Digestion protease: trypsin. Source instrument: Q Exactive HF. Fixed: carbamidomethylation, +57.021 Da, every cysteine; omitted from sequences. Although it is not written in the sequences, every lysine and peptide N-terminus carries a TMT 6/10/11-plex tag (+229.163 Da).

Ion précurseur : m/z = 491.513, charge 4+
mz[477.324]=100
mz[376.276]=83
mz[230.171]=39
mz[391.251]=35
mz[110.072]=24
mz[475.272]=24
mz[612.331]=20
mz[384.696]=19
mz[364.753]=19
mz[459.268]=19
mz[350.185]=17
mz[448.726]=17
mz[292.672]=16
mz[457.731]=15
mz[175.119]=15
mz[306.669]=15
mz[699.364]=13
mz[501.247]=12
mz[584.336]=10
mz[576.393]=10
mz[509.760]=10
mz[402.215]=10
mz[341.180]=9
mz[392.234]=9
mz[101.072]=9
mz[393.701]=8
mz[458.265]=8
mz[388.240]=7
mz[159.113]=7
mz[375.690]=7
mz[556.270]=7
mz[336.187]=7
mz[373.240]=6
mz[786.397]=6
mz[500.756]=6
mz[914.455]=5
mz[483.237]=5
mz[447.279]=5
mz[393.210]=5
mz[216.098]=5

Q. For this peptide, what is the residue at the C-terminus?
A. Lysine, i.e. K.

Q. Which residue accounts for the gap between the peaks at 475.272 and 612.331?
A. The spacing of 137.059 matches histidine (H), whose residue mass is 137.059.

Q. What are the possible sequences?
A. {"ASSHSSQSQGGGSVTK": "high"}

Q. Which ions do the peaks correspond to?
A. 376.28 -> y1; 477.32 -> y2; 576.39 -> y3; 388.24 -> b2; 475.27 -> b3; 612.33 -> b4; 306.67 -> b4++; 699.36 -> b5; 350.19 -> b5++; 786.40 -> b6; 393.70 -> b6++; 914.46 -> b7; 457.73 -> b7++; 501.25 -> b8++; 341.18 -> b5-H2O++; 384.70 -> b6-H2O++; 448.73 -> b7-H2O++; 556.27 -> b9-H2O++; 447.28 -> a3; 584.34 -> a4; 216.10 -> int(SQ); 101.07 -> Imm-Q; 110.07 -> Imm-H; 230.17 -> whole tag